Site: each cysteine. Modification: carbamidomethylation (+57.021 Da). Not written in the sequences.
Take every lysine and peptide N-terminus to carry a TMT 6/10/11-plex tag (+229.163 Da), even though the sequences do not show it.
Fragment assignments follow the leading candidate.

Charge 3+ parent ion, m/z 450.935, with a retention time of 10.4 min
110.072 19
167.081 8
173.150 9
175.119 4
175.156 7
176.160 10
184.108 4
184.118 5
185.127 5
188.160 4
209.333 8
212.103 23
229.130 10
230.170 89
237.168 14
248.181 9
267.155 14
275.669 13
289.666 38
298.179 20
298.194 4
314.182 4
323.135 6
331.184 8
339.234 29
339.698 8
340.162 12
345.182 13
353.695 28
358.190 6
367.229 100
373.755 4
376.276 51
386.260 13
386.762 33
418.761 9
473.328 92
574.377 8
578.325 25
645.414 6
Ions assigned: b1 (367.229); y2 (473.328); whole tag (230.170); y1 (376.276); b3 2+ (289.666); a1 (339.234); b4 2+ (353.695); b3 (578.325); internal PN (212.103); immonium H (110.072); y2 2+ (237.168); b4-NH3 2+ (345.182); internal PNQ (340.162); y3 (574.377); y4 (645.414); b1 2+ (184.118); internal PN-CO (184.108)
Potential peptides:
  HPNQATPK (0.99)
Modified residues: only the fixed ones; Chemical formula: C54[13C]8H101N15[15N]2O16; Calculated mass: 1349.7821 Da; Protein match: Enhancer of mRNA-decapping protein 3 (EDC3, Q96F86); Protein positions: 168-175; Taxon: Homo sapiens; Observed mass: 1349.783 Da; Residues whose order the peaks leave open: P2-N3

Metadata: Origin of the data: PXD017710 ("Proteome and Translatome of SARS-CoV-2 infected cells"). The sample under study is from Homo sapiens. The sample: run type: fraction series; material: cells; fraction: 5. The enzyme used for digestion was trypsin. Peptides were fragmented with HCD and the spectra were recorded on Q Exactive HF.